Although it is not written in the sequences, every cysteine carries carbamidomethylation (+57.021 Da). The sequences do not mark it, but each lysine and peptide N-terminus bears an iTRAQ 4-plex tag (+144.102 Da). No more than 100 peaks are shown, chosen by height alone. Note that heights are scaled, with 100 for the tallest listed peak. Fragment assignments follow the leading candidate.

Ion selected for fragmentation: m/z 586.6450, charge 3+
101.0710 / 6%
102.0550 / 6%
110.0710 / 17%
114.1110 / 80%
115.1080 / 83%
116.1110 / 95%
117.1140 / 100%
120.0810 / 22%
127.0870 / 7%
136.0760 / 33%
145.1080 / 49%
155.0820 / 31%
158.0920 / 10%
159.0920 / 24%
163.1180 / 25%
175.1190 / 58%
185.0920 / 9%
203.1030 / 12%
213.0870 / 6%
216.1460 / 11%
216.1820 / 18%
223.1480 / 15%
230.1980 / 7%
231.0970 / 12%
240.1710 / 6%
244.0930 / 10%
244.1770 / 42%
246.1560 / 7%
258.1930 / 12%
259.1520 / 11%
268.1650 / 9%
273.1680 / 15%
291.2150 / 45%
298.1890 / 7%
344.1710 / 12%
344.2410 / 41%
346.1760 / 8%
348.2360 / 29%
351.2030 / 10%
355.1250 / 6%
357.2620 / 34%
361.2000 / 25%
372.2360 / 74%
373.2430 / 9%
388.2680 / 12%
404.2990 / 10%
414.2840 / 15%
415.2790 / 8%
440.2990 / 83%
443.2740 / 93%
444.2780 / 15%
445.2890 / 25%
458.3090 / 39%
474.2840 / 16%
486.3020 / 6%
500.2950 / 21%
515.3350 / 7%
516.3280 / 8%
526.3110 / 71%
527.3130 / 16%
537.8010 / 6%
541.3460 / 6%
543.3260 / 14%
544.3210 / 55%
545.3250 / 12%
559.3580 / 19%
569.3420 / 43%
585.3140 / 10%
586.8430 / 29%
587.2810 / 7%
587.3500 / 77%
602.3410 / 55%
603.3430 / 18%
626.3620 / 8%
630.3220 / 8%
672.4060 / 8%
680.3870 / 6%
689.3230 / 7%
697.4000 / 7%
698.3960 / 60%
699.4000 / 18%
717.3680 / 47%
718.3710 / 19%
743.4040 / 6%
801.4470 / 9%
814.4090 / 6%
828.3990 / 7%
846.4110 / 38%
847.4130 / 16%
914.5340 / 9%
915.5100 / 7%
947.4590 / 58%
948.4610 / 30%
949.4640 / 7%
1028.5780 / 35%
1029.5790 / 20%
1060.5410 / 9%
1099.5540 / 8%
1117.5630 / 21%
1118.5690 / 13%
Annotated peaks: 175.12 = y1, 361.20 = y2, 474.28 = y3, 602.34 = y4, 717.37 = y5, 846.41 = y6, 947.46 = y7, 1060.54 = y8, 1117.56 = y9, 216.15 = b1, 273.17 = b2, 372.24 = b3, 443.27 = b4, 544.32 = b5, 698.40 = b7, 158.09 = y1-NH3, 344.17 = y2-NH3, 828.40 = y6-H2O, 1099.55 = y9-H2O, 526.31 = b5-H2O, 680.39 = b7-H2O, 344.24 = a3, 415.28 = a4, 516.33 = a5, 127.09 = int(PG-CO), 155.08 = int(PG), 203.10 = int(TE-CO), 213.09 = int(TE-H2O), 231.10 = int(TE), 244.09 = int(DQ), 268.17 = int(PGL), 101.07 = immonium Q, 102.06 = immonium E, 159.09 = immonium W, 145.11 = intact tag, 114.11 = reporter ion, 115.11 = reporter ion, 116.11 = reporter ion, 117.11 = reporter ion, 373.24 = b3 M+1, 444.28 = b4 M+1, 527.31 = b5-H2O M+1, 545.33 = b5 M+1, 603.34 = y4 M+1, 699.40 = b7 M+1, 718.37 = y5 M+1, 847.41 = y6 M+1, 948.46 = y7 M+1, 949.46 = y7 M+2, 1118.57 = y9 M+1
Peptide candidates:
1) AGVATPGLTEDQLWR [99%]
Mods: only the fixed ones | Monoisotopic mass: 1756.9230 Da | Mass error: -5.6 ppm | Matched intensity: 62% | From protein: Sideroflexin-3 (Sfxn3, Q91V61) | Residues: 55-69 | Taxon: Mus musculus

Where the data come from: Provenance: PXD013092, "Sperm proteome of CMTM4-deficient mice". The sample is from Mus musculus. Conditions of this sample: material: sperm; itraq mix: Cmtm4 knockout and wild type. Protein cleavage by trypsin. Instrument | Q Exactive.